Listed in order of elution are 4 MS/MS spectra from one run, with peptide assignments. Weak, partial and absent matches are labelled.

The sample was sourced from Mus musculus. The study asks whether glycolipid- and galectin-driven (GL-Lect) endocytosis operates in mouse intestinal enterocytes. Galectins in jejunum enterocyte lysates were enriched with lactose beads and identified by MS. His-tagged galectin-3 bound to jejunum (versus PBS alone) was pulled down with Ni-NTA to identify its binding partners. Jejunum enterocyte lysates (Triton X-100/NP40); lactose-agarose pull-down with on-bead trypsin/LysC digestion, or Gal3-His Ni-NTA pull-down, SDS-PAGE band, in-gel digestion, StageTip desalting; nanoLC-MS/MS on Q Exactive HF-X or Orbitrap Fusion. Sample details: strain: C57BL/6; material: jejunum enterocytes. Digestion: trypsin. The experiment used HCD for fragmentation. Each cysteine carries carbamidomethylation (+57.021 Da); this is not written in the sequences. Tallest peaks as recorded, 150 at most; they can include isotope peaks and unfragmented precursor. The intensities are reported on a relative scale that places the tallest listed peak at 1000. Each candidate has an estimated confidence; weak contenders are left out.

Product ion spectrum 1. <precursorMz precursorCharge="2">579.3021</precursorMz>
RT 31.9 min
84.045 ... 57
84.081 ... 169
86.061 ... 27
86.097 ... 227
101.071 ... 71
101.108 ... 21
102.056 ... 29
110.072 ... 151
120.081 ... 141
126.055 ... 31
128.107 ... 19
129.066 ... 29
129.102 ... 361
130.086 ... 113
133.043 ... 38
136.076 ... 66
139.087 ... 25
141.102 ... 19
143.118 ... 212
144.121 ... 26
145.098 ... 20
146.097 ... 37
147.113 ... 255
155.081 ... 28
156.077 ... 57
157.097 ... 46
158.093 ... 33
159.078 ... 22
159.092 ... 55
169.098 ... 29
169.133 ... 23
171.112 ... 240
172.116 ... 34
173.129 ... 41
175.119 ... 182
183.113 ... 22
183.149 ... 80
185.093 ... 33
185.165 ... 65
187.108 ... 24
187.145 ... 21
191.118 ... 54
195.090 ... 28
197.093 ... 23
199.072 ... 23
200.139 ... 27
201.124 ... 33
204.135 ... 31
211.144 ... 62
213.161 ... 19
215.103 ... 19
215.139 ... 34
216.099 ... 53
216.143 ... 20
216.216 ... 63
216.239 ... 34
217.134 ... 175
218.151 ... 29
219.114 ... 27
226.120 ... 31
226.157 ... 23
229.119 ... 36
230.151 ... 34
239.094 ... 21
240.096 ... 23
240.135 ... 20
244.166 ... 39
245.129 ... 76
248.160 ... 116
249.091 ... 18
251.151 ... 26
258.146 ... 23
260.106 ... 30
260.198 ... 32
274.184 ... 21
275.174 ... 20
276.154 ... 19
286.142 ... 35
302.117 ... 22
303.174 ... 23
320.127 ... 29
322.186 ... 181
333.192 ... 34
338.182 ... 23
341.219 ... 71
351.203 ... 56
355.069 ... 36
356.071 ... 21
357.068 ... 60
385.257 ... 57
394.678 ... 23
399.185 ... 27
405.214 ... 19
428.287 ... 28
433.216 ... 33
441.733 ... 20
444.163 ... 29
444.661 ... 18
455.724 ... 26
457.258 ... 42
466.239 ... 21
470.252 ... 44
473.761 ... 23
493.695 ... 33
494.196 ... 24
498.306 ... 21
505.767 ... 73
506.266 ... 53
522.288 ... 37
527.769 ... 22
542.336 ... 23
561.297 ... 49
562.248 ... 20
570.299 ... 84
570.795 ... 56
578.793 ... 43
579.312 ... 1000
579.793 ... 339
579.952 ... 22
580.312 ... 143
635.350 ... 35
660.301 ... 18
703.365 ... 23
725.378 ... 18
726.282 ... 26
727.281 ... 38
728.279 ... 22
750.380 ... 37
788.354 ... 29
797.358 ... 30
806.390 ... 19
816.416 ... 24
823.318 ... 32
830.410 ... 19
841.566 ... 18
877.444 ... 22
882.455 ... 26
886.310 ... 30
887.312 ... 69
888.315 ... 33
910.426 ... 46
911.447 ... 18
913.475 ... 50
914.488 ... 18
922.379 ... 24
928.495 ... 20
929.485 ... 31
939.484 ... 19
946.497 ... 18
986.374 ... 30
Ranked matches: no confident match

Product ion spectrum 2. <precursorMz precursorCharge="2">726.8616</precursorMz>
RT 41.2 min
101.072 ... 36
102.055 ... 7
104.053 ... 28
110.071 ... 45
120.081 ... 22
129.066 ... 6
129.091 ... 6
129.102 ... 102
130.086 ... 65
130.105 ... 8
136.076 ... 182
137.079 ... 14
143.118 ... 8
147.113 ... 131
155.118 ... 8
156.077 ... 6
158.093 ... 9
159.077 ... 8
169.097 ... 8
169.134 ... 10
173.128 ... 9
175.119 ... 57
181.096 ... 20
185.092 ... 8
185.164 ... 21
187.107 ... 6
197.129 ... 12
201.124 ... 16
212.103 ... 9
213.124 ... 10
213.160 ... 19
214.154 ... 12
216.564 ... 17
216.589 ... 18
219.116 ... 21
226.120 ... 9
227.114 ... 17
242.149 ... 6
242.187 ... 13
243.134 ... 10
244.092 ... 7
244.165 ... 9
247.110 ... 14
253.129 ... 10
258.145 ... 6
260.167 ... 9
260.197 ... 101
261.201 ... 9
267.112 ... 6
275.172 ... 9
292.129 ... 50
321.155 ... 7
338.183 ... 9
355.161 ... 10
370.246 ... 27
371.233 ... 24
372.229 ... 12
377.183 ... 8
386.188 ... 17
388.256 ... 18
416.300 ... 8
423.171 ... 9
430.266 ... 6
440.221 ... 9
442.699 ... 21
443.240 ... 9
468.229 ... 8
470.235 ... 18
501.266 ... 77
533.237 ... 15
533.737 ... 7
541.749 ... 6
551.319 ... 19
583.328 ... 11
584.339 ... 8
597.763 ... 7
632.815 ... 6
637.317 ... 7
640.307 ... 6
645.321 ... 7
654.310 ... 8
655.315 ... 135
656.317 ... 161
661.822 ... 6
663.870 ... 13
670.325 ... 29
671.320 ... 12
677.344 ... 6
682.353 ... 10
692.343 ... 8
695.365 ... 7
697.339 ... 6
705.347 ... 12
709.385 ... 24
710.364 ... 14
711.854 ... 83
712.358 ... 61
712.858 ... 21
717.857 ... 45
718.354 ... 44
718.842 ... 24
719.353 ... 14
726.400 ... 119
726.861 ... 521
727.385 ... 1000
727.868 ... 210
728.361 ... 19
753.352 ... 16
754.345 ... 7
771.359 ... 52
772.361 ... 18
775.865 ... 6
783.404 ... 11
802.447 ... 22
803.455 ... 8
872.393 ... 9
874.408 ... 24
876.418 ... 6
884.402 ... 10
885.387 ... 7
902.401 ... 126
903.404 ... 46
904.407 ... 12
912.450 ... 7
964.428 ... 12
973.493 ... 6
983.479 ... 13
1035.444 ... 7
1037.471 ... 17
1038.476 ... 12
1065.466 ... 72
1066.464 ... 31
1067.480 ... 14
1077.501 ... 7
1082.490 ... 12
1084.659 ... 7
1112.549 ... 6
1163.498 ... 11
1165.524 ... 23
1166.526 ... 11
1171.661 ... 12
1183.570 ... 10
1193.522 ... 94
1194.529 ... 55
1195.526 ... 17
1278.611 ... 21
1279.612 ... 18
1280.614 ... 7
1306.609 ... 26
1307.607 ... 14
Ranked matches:
* (+26.02)-SRAEAETMYQIK: 65%
Fragment ions: prec^2 at 726.861; immonium Y at 136.076; y1 at 147.113; b8 at 902.401; y1-H2O at 129.102; y2 at 260.197; b10 at 1193.522; b9 at 1065.466; y1-NH3 at 130.086; b10 isotope at 1194.529; b7 at 771.359; YQ internal at 292.129; b8 isotope at 903.404; prec-H2O^2 at 717.857; prec-H2O^2 isotope at 718.354; immonium Q at 101.072; b9 isotope at 1066.464; immonium M at 104.053; y3-H2O at 370.246; b11 at 1306.609; a8 at 874.408; y3-NH3 at 371.233; a10 at 1165.524; a11 at 1278.611; b8-H2O^2 at 442.699; y4 at 551.319; b7 isotope at 772.361; y3 at 388.256; a11 isotope at 1279.612; b4 at 470.235; a9 at 1037.471; b7^2 at 386.188; b10 2nd isotope at 1195.526; b7-H2O at 753.352; b9^2 at 533.237; b11 isotope at 1307.607; immonium Y isotope at 137.079; y2-H2O at 242.187; y8 at 983.479; b8 2nd isotope at 904.407; QI-CO internal at 214.154; a9 isotope at 1038.476; y6 at 783.404; a10 isotope at 1166.526; b2-NH3 at 253.129; y5 at 682.353; b8-H2O at 884.402; y10 at 1183.570; y2 isotope at 261.201; MYQ internal at 423.171; b7-H2O^2 at 377.183; y1-H2O isotope at 130.105; b8-NH3 at 885.387; a11 2nd isotope at 1280.614; y7 at 912.450; immonium E at 102.055; b9^2 isotope at 533.737; b7-NH3 at 754.345; QI internal at 242.149; y11-NH3^2 at 661.822

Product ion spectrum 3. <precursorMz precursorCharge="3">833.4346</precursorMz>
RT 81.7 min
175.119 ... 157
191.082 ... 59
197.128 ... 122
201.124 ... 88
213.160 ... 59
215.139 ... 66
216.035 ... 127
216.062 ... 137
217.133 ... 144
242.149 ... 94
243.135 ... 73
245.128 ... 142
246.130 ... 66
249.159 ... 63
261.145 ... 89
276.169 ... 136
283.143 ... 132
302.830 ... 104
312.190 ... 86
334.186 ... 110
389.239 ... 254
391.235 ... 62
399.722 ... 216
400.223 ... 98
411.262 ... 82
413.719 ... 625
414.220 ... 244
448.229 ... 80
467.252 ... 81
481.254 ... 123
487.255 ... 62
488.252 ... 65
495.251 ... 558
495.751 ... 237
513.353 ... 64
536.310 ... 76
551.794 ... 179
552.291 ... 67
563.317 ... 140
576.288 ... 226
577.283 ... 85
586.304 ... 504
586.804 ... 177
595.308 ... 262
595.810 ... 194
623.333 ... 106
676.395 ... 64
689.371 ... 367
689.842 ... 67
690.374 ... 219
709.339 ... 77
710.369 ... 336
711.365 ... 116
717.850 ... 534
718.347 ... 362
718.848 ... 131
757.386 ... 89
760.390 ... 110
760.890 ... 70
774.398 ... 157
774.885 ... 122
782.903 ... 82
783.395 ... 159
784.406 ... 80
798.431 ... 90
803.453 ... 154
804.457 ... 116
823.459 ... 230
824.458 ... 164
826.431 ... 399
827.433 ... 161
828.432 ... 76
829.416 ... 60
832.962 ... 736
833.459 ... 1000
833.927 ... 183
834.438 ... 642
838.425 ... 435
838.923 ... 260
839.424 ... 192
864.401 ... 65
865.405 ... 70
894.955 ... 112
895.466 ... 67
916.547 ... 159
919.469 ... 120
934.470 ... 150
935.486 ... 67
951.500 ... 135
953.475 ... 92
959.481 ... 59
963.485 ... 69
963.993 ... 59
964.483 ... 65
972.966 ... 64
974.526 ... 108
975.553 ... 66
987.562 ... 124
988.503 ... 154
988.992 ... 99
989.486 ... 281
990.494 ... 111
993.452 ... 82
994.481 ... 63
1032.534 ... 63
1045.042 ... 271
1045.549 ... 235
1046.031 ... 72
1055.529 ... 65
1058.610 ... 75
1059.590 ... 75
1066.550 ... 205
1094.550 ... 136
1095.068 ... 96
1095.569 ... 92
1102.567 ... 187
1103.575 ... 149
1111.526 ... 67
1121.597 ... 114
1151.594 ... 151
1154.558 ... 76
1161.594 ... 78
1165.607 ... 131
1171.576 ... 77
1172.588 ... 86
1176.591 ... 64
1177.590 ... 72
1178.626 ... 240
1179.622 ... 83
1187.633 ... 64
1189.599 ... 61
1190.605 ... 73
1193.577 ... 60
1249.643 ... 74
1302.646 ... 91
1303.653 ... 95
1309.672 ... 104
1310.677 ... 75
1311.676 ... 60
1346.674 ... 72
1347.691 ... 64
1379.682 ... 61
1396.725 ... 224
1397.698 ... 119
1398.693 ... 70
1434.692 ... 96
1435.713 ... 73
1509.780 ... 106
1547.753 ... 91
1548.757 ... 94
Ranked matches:
* (+26.02)-LGHNQLHYLSMGGLQISSFKLE: 85%
Bonds covered: 19 of 21
Order not fixed by the main ion series: L1-G2, L21-E22
Fragment ions: b7^2 at 413.719; b8^2 at 495.251; b13^2 at 717.850; b10-H2O^2 at 586.304; b15^2 at 838.425; b7 at 826.431; b6 at 689.371; b13^2 isotope at 718.347; y6 at 710.369; b8 at 989.486; b10^2 at 595.308; b15^2 isotope at 838.923; y3 at 389.239; b7^2 isotope at 414.220; y11 at 1178.626; b8^2 isotope at 495.751; y7 at 823.459; b5 at 576.288; y13 at 1396.725; b6 isotope at 690.374; b10^2 isotope at 595.810; b15^2 2nd isotope at 839.424; b9 at 1102.567; b9^2 at 551.794; b10-H2O^2 isotope at 586.804; y7 isotope at 824.458; b7 isotope at 827.433; b14^2 at 774.398; y20^2 at 1151.594; y8-NH3 at 934.470; b9 isotope at 1103.575; FK internal at 276.169; y8 at 951.500; b13^2 2nd isotope at 718.848; b2 at 197.128; y10 at 1121.597; b16^2 at 894.955; b8 isotope at 990.494; b3 at 334.186; y14 at 1509.780; y5 at 623.333; y12 at 1309.672; b13 at 1434.692; b11-H2O isotope at 1303.653; QL internal at 242.149; b14 isotope at 1548.757; y17-NH3^2 at 953.475; b11-H2O at 1302.646; b14 at 1547.753; a7 at 798.431; y2 at 261.145; LS internal at 201.124; b10-NH3 at 1172.588; y11 isotope at 1179.622; y8-H2O^2 at 467.252; b4 at 448.229; y11-NH3 at 1161.594; y21-NH3^2 at 1171.576; b13-NH3^2 at 709.339; y4 at 536.310; b7 2nd isotope at 828.432; y12 isotope at 1310.677; prec^2 at 1249.643; y2-H2O at 243.135; b10 isotope at 1190.605; b9^2 isotope at 552.291; y13-H2O^2 at 689.842; b19^2 at 1055.529; b10 at 1189.599; y13-NH3 at 1379.682; b15-H2O^2 at 829.416; y12 2nd isotope at 1311.676

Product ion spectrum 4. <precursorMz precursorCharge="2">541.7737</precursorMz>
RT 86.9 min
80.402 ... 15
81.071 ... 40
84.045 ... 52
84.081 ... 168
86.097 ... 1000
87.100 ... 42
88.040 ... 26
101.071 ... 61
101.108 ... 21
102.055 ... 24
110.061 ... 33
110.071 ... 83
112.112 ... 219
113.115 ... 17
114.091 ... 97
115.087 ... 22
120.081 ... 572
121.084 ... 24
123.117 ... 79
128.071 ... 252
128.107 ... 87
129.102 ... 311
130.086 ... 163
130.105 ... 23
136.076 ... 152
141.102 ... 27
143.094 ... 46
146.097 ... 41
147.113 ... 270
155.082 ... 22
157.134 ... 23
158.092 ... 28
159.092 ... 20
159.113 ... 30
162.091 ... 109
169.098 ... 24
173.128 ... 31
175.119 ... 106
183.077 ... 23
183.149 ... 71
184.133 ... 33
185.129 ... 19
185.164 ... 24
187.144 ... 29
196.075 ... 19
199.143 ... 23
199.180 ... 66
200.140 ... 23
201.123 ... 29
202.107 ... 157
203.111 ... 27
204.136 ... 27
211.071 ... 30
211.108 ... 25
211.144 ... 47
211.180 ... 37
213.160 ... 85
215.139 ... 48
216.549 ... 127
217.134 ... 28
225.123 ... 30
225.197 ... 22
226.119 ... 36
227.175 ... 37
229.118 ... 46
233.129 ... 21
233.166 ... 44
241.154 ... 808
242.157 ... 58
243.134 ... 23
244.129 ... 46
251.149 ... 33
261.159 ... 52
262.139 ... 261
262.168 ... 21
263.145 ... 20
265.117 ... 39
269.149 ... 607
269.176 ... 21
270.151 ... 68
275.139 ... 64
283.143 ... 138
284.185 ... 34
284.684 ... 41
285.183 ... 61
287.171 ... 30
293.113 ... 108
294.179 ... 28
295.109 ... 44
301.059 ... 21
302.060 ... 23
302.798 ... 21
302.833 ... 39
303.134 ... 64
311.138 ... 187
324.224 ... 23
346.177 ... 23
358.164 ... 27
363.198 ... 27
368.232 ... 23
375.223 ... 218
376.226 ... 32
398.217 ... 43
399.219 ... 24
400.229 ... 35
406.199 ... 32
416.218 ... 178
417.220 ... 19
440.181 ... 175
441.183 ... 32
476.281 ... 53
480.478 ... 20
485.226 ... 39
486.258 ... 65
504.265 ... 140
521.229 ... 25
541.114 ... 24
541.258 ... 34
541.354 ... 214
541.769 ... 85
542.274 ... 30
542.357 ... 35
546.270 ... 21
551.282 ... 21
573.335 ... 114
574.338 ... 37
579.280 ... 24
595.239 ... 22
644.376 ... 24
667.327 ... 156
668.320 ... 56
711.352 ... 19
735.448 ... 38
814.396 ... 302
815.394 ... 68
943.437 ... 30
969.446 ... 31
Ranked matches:
* (+26.02)-IEFYELDK: 90%
Bonds covered: 7 of 7
Order not fixed by the main ion series: none
Fragment ions: immonium L/I at 86.097; a2 at 241.154; b2 at 269.149; immonium F at 120.081; y1-H2O at 129.102; y6 at 814.396; y1 at 147.113; y2 at 262.139; a1 at 112.112; y3 at 375.223; FY internal at 311.138; b3 at 416.218; EFY internal at 440.181; immonium K-NH3 at 84.081; y1-NH3 at 130.086; y5 at 667.327; immonium Y at 136.076; y4 at 504.265; FY-CO internal at 283.143; YE internal at 293.113; prec^2 at 541.769; b2 isotope at 270.151; y6 isotope at 815.394; y4-H2O at 486.258; a2 isotope at 242.157; immonium E-H2O at 84.045; EL-CO internal at 215.139; LD internal at 229.118; y2-H2O at 244.129; immonium L/I isotope at 87.100; YE-CO internal at 265.117; y3 isotope at 376.226; YEL internal at 406.199; EFY internal isotope at 441.183; prec^2 isotope at 542.274; y7 at 943.437; EL-H2O internal at 225.123; LD-CO internal at 201.123; immonium D at 88.040; immonium F isotope at 121.084; immonium E at 102.055; b4 at 579.280; EL internal at 243.134; y1-H2O isotope at 130.105; a4 at 551.282; immonium K at 101.108; y2 isotope at 263.145; b3 isotope at 417.220; a1 isotope at 113.115